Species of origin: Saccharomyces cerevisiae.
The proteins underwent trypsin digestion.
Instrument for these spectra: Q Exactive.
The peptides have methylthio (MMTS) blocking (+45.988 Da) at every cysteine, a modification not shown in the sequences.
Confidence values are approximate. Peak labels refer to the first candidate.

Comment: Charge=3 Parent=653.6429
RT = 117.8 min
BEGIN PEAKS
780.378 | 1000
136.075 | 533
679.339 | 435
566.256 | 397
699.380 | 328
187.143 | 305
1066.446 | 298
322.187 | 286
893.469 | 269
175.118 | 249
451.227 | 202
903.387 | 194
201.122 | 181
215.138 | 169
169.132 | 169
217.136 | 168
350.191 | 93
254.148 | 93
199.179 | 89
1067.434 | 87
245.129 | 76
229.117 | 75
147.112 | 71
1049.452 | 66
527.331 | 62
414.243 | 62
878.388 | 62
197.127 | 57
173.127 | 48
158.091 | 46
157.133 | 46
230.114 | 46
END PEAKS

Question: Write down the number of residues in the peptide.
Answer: Peptide length = 16 residues.

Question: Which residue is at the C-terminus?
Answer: That is arginine (R).

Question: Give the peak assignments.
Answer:
780.378  y6
136.075  immonium Y
679.339  y5
566.256  y4
187.143  int IT-CO
1066.446  b9
322.187  y2
893.469  y7
175.118  y1
451.227  y3
903.387  b8
201.122  int LD-CO
215.138  int IT
217.136  a2
245.129  b2
229.117  int LD
197.127  int IT-H2O
158.091  y1-NH3

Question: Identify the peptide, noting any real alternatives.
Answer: LMDKNEDGYITLDEFR - almost certain, 99%

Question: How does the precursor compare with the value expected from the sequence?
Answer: The calculated m/z is 653.6437, so the error is -1.2 ppm.

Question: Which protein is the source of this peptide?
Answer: Calcium-binding protein NCS-1 (FRQ1, Q06389), residues 155 to 170.

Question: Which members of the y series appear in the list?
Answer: y1, y2, y3, y4, y5, y6 and y7.